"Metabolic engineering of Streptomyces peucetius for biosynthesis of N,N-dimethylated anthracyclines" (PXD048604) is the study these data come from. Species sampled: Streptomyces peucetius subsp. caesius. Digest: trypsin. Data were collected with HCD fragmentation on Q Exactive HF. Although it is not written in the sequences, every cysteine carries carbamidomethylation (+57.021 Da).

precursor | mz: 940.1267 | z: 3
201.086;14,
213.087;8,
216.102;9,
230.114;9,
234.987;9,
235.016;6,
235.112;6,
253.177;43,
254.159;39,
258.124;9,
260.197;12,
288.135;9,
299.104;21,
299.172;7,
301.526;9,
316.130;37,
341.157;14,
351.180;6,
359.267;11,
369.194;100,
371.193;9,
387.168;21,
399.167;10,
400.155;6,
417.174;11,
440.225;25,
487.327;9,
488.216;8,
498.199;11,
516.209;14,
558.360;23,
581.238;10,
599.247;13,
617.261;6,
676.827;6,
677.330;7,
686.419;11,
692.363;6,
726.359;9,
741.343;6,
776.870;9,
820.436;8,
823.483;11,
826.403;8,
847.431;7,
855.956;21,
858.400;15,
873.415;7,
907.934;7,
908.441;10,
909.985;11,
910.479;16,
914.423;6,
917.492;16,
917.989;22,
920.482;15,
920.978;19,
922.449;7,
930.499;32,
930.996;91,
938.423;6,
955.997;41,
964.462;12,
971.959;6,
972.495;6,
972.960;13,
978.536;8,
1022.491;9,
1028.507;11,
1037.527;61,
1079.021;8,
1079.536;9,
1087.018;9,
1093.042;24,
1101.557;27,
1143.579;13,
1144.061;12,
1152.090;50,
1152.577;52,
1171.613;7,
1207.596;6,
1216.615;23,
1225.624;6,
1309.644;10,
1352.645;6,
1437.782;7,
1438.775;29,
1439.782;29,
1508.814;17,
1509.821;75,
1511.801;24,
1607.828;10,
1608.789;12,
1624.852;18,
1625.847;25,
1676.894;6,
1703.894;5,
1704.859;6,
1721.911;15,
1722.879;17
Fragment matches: 260.197 = y2 +IK; 359.267 = y3 +V; 487.327 = y4 +Q; 558.360 = y5 +A; 686.419 = y6 +Q; 823.483 = y7 +H; 1511.801 = y12; 820.436 = y13^2 +Q; 855.956 = y14^2 +A; 920.482 = y15^2 +E; 955.997 = y16^2 +A; 1037.527 = y17^2 +Y; 1101.557 = y18^2 +Q; 1152.090 = y19^2 +T; 1216.615 = y20^2 +E; 1309.644 = y21^2 +W; 201.086 = b2 +EA; 387.168 = b3 +W; 516.209 = b4 +E; 617.261 = b5 +T; 847.431 = y14-NH3^2; 1028.507 = y17-H2O^2; 1093.042 = y18-NH3^2; 1143.579 = y19-NH3^2; 1207.596 = y20-H2O^2; 498.199 = b4-H2O; 599.247 = b5-H2O; 488.216 = a4; 299.172 = int(AQV); 399.167 = int(WET-H2O); 417.174 = int(WET); 920.978 = y15^2 isotope
ID: EAWETQYAEAQQRFEQHQAQVIK
Estimated probability: 99%
Modified residues: none | Formula: C124H184N36O40 | Theoretical neutral mass: 2817.3471 Da | Precursor error: +4.0 ppm | Observed mass: 2817.358 Da | Residues whose order the peaks leave open: E1-A2, Q12-Q16, I22-K23
Apparently also in the isolation window: RPDAPAVTYGPVTLTYR, 2+, precursor 939.00. Ions: 254.159 = b2; 440.225 = b4; 1437.782 = y13; 1438.775 = b14; 1508.814 = y14